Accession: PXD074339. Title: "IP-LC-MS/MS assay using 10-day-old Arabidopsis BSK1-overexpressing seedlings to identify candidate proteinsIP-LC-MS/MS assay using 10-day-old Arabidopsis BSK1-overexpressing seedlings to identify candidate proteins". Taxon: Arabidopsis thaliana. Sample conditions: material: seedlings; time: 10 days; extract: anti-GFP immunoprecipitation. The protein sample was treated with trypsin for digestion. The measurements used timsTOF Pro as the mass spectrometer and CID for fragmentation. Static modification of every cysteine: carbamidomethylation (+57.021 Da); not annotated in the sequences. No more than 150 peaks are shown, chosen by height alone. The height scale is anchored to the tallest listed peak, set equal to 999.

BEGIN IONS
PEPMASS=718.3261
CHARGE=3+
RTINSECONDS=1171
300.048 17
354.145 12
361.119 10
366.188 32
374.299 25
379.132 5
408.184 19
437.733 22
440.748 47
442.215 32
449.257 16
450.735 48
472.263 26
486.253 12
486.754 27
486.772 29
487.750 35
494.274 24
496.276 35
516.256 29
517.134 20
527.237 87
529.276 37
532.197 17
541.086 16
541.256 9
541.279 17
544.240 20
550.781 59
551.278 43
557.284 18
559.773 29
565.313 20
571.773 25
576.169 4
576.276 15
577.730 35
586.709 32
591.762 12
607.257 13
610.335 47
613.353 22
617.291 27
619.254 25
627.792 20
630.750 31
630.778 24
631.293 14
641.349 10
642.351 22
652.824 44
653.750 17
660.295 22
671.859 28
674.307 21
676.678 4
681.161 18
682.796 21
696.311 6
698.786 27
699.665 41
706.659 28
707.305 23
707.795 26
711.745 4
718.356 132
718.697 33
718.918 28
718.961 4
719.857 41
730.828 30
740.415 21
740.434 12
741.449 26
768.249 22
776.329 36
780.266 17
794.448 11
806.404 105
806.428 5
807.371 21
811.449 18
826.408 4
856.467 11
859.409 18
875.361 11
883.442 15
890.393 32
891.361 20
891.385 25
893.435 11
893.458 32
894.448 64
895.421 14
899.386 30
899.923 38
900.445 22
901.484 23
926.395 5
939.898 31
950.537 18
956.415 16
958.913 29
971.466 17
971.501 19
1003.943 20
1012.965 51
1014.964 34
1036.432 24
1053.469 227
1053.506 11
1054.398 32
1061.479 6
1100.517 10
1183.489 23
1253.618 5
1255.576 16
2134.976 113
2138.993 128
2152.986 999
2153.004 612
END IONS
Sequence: KLDHFVCAECSSDDDVKK
Confidence: almost certain
Not ruled out: n/a
Calculated monoisotopic mass: 2151.9565 Da | Precursor mass error: -0.0 ppm | Share of listed intensity explained: 41%
Fragment assignments: 2152.986 p, 1053.469 y9, 806.404 y7, 527.237 y9++, 550.781 b9++, 1012.965 y17++, 450.735 b7++, 551.278 b9++ isotope, 442.215 b7-NH3++, 890.393 y15-NH3++, 939.898 b16++, 698.786 y12-NH3++, 494.274 b4, 630.778 b10++, 1036.432 y9-NH3, 707.305 y12++, 613.353 a5, 900.445 b7, 740.415 b6, 674.307 b11++, 1003.943 b17++, 971.466 b8, 956.415 y16++, 883.442 b7-NH3, 486.253 b8++, 591.762 y10++, 893.435 y8, 641.349 b5, 1100.517 b9